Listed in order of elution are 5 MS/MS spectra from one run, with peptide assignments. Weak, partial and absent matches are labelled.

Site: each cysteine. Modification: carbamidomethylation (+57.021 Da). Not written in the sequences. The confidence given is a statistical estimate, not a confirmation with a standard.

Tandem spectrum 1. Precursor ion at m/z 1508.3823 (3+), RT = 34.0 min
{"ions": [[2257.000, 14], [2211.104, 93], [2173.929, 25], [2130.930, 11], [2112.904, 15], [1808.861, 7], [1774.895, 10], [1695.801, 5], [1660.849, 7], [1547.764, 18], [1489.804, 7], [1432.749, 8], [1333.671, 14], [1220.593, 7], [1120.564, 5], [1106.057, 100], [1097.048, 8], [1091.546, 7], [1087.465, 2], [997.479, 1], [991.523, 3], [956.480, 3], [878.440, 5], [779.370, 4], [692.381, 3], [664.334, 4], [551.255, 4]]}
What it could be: unknown
Observed mass: 4522.125 Da

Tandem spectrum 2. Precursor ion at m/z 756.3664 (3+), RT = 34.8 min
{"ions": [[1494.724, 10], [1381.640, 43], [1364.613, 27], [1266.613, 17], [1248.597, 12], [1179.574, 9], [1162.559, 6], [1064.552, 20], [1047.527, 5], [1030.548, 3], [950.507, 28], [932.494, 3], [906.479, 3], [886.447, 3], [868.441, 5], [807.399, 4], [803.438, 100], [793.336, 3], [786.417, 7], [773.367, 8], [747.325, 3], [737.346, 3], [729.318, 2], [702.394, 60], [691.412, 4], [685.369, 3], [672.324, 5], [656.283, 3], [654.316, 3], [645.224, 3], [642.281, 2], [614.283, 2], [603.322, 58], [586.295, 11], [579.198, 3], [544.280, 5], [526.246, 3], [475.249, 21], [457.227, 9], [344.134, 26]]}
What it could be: {"VDEISQTIDSDNFTVQNSVR": "99%"}
Formula: C94H151N27O38; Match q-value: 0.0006; Observed mass: 2266.077 Da
Annotated peaks:
m/z 457.23: b4
m/z 526.25: b5-H2O
m/z 586.30: y5-NH3
m/z 603.32: y5
m/z 654.32: b6-H2O
m/z 672.32: b6
m/z 685.37: y6-NH3
m/z 702.39: y6
m/z 773.37: b7
m/z 786.42: y7-NH3
m/z 803.44: y7
m/z 868.44: b8-H2O
m/z 886.45: b8
m/z 932.49: y8-H2O
m/z 950.51: y8
m/z 1047.53: y9-NH3
m/z 1064.55: y9
m/z 1162.56: y10-NH3
m/z 1179.57: y10
m/z 1248.60: y11-H2O
m/z 1266.61: y11
m/z 1364.61: y12-NH3
m/z 1381.64: y12
m/z 1494.72: y13

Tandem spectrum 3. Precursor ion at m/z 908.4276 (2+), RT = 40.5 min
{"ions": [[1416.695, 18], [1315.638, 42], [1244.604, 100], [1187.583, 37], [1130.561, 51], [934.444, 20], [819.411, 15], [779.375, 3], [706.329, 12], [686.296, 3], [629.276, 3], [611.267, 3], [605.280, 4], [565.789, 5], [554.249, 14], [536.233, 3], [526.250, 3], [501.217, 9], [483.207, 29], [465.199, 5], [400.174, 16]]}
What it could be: not identified
Observed mass: 1814.841 Da

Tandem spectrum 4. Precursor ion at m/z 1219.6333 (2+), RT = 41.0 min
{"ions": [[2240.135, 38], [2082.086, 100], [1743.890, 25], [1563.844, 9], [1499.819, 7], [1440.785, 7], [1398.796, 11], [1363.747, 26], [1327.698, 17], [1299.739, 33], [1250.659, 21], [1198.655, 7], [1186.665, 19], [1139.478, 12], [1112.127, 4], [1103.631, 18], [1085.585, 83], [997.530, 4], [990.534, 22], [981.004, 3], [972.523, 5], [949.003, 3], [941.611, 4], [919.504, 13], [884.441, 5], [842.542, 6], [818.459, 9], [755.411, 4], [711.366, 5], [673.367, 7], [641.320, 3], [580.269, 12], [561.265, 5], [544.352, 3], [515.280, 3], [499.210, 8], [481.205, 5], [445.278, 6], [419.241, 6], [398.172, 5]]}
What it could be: no peptide assigned
Observed mass: 2437.252 Da

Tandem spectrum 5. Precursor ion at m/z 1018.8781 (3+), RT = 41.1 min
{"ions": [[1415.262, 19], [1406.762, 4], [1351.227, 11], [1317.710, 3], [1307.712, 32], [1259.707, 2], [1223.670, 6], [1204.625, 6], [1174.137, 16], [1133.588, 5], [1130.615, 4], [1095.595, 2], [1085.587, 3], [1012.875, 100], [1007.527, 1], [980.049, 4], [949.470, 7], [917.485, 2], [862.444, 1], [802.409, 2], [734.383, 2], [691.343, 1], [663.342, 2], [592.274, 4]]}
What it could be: {"QPQSPAVSATESRVSLVLALASQASSVSQR": "90%"}
Formula: C128H220N40O46; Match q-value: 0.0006; Observed mass: 3053.612 Da
Annotated peaks:
m/z 592.27: b6-NH3
m/z 663.34: y6
m/z 691.34: b7-NH3
m/z 734.38: y7
m/z 862.44: y8
m/z 917.49: b18-NH3 2+
m/z 949.47: y9
m/z 980.05: y19 2+
m/z 1012.88: precursor-H2O 3+
m/z 1130.62: y22 2+
m/z 1133.59: y11
m/z 1174.14: y23 2+
m/z 1204.63: y12
m/z 1223.67: y24 2+
m/z 1307.71: y26 2+
m/z 1317.71: y13
m/z 1351.23: y27 2+
m/z 1406.76: y28-NH3 2+
m/z 1415.26: y28 2+

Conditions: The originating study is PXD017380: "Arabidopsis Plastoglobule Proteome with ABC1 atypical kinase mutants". Sample: Arabidopsis thaliana. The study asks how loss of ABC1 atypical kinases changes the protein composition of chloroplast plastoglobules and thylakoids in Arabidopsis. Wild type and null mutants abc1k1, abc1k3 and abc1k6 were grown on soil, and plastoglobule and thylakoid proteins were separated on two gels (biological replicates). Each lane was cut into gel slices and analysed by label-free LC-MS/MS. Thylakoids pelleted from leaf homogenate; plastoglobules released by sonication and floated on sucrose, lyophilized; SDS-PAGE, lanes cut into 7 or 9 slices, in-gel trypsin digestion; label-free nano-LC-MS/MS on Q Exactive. Sample conditions: strain: Col-0; time: 2.5 weeks growth; medium: soil, 16 hour photoperiod. Digestion enzyme: trypsin. MS used: Q Exactive.